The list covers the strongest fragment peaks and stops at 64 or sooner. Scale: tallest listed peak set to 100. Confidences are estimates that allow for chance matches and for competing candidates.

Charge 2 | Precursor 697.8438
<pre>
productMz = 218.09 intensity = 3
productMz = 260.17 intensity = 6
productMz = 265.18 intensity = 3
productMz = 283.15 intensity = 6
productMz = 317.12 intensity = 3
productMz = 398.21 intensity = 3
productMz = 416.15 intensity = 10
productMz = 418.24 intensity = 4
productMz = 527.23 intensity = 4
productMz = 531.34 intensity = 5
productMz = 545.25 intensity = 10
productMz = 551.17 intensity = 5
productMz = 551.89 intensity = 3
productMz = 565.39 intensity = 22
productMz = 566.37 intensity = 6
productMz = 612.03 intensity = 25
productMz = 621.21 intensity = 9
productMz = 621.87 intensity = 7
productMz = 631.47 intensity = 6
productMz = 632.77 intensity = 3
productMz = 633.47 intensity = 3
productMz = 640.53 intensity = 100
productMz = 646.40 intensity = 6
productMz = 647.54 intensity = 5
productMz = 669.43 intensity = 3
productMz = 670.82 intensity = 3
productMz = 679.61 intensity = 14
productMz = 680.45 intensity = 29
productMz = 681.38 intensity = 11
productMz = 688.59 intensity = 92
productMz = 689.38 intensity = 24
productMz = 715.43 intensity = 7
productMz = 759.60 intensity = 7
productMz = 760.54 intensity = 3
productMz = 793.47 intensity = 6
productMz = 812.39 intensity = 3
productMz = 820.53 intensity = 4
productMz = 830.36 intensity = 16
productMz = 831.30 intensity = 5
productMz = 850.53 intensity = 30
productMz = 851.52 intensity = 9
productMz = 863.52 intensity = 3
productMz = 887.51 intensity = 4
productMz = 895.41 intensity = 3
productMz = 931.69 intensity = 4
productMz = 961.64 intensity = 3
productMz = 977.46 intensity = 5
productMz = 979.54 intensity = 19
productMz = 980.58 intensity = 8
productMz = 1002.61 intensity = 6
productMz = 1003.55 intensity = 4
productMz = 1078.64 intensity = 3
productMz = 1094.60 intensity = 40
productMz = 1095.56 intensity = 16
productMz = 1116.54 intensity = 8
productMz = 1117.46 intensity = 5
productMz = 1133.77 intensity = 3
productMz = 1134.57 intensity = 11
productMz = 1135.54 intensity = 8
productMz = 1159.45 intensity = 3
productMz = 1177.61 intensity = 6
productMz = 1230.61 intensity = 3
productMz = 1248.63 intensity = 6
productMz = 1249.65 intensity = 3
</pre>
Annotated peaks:
y(12)^2	640.53
parent-H2O^2	688.59
y(10)	1094.60
y(8)	850.53
y(6)	680.45
y(11)^2	612.03
y(5)	565.39
y(9)	979.54
y(10) iso1	1095.56
b(8)	830.36
y(6) iso1	681.38
b(4)	416.15
b(5)	545.25
y(8) iso1	851.52
y(9) iso1	980.58
b(7)	715.43
y(5) iso1	566.37
b(11)	1177.61
b(12)	1248.63
b(3)-H2O	283.15
y(7)	793.47
b(8) iso1	831.30
b(9)	977.46
y(4)	418.24
b(5)-H2O	527.23
b(8)-H2O	812.39
b(10)	1078.64
b(4)-H2O	398.21
y(9)-H2O	961.64
b(12)-H2O	1230.61
b(12) iso1	1249.65
y(2)	218.09
y(3)	317.12
Proposed sequence: DGKDEGLDFTVAK (0.99)
Monoisotopic mass: 1393.6725 Da
Matched intensity: 74%
Backbone bonds with an ion: 12 of 12
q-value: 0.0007
Measured neutral mass: 1393.673 Da

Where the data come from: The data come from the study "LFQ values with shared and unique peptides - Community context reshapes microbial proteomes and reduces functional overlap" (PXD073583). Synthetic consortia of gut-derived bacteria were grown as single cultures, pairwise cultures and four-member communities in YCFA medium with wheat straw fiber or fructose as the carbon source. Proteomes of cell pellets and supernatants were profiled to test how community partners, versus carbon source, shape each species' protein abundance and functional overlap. Experimental condition: medium: YCFA medium. Protein digestion was performed with trypsin. Fragmentation was carried out by CID. Fragment masses are of low resolution, good to about 0.5 m/z.